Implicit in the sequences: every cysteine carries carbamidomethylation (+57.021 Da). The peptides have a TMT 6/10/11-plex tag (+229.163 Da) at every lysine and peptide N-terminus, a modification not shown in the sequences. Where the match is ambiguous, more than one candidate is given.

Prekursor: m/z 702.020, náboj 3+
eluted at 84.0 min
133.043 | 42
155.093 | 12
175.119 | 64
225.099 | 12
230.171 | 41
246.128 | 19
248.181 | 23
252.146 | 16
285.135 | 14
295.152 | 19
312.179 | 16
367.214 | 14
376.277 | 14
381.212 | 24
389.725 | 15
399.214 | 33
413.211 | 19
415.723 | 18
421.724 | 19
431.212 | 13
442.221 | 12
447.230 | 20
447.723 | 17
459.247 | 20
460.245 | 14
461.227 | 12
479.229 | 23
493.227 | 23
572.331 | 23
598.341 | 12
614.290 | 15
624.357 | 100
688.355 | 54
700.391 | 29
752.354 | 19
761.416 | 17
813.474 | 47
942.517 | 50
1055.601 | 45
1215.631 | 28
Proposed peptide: M[+15.9949]M[+15.9949]LDHCLELQLFHR
Confidence in the match: 99%
Modified residues: oxidation on M1 and oxidation on M2
Theoretical neutral mass: 2103.0267 Da
Bonds covered: 10 of 13
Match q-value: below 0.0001
Protein's organism: Mus musculus
Order not shown by the fragments: M1-D4
Labelled peaks: y1 +R 175.119; y2 +H 312.179; y3 +F 459.247; y4 +L 572.331; y5 +Q 700.391; y6 +L 813.474; y7 +E 942.517; y8 +L 1055.601; y9 +C 1215.631; b4 752.354; y2-NH3 295.152; y3-NH3 442.221; b2-CH4SO 460.245; b4-CH4SO 688.355; Imm-C(cam) 133.043; tag ion 230.171

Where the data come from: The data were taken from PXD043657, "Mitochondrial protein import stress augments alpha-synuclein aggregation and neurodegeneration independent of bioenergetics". Biological source: Mus musculus. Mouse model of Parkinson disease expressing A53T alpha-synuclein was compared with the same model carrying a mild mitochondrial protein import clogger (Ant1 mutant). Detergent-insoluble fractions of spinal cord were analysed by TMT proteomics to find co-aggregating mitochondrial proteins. The sample: material: spinal cord, Triton X-100 insoluble fraction; extract: 0.5% Triton X-100 insoluble fraction. The proteins were cleaved with trypsin. Source instrument: Orbitrap Fusion Lumos.